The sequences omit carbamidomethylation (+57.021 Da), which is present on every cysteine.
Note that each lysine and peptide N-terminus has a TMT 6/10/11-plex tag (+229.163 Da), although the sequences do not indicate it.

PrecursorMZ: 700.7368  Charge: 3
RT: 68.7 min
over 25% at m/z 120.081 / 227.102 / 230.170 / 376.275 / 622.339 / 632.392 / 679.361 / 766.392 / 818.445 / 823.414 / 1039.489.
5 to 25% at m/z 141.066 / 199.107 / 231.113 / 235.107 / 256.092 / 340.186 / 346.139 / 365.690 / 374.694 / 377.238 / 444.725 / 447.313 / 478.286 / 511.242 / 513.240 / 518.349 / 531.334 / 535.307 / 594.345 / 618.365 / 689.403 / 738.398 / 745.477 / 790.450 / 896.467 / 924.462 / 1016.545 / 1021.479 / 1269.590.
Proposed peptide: TSLSAEPTPELLNAAK
Reliability: secure
Modifications: only the fixed ones
Molecular formula: C87[13C]8H160N20[15N]2O30
Monoisotopic mass: 2099.1880 Da
Precursor error: +0.3 ppm
Backbone bonds with an ion: 10 of 15
Precursor neutral mass: 2099.189 Da
Peptide ends: one end was not made by the enzyme
Fragment assignments: 376.275 [y1 +K] | 447.313 [y2 +A] | 518.349 [y3 +A] | 632.392 [y4 +N] | 745.477 [y5 +L] | 531.334 [b3 +TSL] | 618.365 [b4 +S] | 689.403 [b5 +A] | 818.445 [b6 +E] | 1016.545 [b8 +PT] | 790.450 [a6] | 340.186 [int. PEL] | 230.170 [tag ion]

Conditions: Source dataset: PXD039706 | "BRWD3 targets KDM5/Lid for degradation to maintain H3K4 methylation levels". Species sampled: Drosophila melanogaster. Proteins were proteolysed with trypsin. Peptides were fragmented with HCD and the spectra were recorded on Orbitrap Fusion.